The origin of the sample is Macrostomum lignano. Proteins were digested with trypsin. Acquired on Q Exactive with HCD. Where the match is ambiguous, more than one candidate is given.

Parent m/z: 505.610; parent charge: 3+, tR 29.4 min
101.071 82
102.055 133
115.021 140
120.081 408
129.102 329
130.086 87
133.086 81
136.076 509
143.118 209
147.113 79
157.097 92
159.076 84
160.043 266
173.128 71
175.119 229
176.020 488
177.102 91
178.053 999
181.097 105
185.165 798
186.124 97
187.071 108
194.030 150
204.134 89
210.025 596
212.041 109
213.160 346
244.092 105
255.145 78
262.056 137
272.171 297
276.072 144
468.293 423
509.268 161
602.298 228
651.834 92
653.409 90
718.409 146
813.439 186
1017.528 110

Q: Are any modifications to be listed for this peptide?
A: Yes. Reportable: carbamidomethylation on C8 and carbamidomethylation on K9.

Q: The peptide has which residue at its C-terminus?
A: R, arginine.

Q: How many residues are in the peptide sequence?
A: 13 residues.

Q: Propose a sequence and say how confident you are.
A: VLVGEGFC(cam)K(cam)PVPR
Estimated confidence: 90%

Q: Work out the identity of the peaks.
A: imm(E) at 102.055; imm(F) at 120.081; y1 at 175.119; a2 at 185.165; y3++ at 186.124; b2 at 213.160; int GEG at 244.092; y2-NH3 at 255.145; y2 at 272.171; y4 at 468.293; y8++ at 509.268; y10++ at 602.298; y11++ at 651.834; y5 at 653.409; y6 at 813.439; y8 at 1017.528

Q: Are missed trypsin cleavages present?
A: No missed cleavages.